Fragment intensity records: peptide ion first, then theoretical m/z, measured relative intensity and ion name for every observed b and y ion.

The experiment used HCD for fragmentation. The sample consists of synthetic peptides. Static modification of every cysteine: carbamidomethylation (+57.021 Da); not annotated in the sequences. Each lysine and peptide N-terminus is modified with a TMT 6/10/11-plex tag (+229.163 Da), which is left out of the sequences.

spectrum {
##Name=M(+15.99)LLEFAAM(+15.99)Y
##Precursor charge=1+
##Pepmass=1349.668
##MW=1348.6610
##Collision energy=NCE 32
#MZ,height,annotation
329.117,8,y2
377.206,37,b1
400.154,5,y3
490.290,44,b2
603.374,55,b3
618.259,5,y5
732.416,100,b4
879.485,73,b5
950.522,78,b6
1021.559,64,b7
1168.594,10,b8
}

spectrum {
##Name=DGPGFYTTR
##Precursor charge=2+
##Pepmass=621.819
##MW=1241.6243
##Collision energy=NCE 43
#MZ,height,annotation
175.119,87,y1
276.167,19,y2
345.197,80,b1
377.214,12,y3
402.219,35,b2
499.271,6,b3
540.278,10,y4
556.293,80,b4
687.346,5,y5
703.361,77,b5
744.367,6,y6
841.420,10,y7
866.425,17,b6
898.442,100,y8
967.472,4,b7
}

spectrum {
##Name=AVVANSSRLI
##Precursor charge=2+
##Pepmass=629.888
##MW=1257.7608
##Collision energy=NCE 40
#MZ,height,annotation
301.207,100,b1
400.276,75,b2
401.287,18,y3
488.319,8,y4
499.344,71,b3
570.381,51,b4
575.351,11,y5
684.424,32,b5
689.394,11,y6
760.431,29,y7
771.456,22,b6
858.488,44,b7
859.500,50,y8
958.568,29,y9
}

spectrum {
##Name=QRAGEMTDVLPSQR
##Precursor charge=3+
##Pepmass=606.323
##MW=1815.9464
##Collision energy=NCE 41
#MZ,height,annotation
175.119,56,y1
244.135,5,y4++
257.669,5,b2++
303.178,5,y2
321.698,4,b4++
358.229,7,b1
386.219,18,b5++
390.210,11,y3
451.739,2,b6++
487.262,78,y4
502.263,4,b7++
559.777,100,b8++
600.346,25,y5
609.311,16,b9++
665.853,5,b10++
699.415,40,y6
771.431,7,b5
814.442,13,y7
915.489,9,y8
1003.519,4,b7
1046.530,7,y9
1118.546,24,b8
1175.573,4,y10
1217.615,4,b9
}

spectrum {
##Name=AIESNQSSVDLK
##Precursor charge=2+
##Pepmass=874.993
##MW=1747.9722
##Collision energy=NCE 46
#MZ,height,annotation
301.207,100,b1
376.276,25,y1
414.291,32,b2
489.360,28,y2
543.334,29,b3
604.387,7,y3
630.366,9,b4
703.455,1,y4
744.409,7,b5
790.487,1,y5
872.468,3,b6
877.519,1,y6
959.500,1,b7
}

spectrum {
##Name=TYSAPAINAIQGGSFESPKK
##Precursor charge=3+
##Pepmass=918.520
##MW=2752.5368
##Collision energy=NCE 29
#MZ,height,annotation
331.218,27,b1
376.276,100,y1
459.313,45,y4++
494.281,27,b2
523.834,9,y5++
581.313,36,b3
597.368,9,y6++
652.350,100,b4
669.395,18,y8++
697.906,27,y9++
761.935,36,y10++
818.477,27,y11++
820.440,100,b6
830.586,45,y3
853.996,27,y12++
911.017,27,y13++
917.618,36,y4
933.524,55,b7
1046.661,18,y5
1047.567,27,b8
1051.604,64,y16++
1118.604,55,b9
1130.639,9,y18++
1193.729,18,y6
1212.170,9,y19++
1231.688,36,b10
1280.761,18,y7
1337.783,9,y8
1394.804,73,y9
1522.863,45,y10
1635.947,9,y11
}

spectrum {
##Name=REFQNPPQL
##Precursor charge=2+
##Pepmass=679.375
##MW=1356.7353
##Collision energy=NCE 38
#MZ,height,annotation
132.102,5,y1
260.160,6,y2
357.213,42,y3
386.271,11,b1
395.724,15,b4++
452.746,93,b5++
454.266,100,y4
501.272,87,b6++
515.314,6,b2
549.798,19,b7++
568.309,2,y5
613.828,24,b8++
662.382,10,b3
790.441,20,b4
843.436,2,y7
904.484,77,b5
1001.537,2,b6
}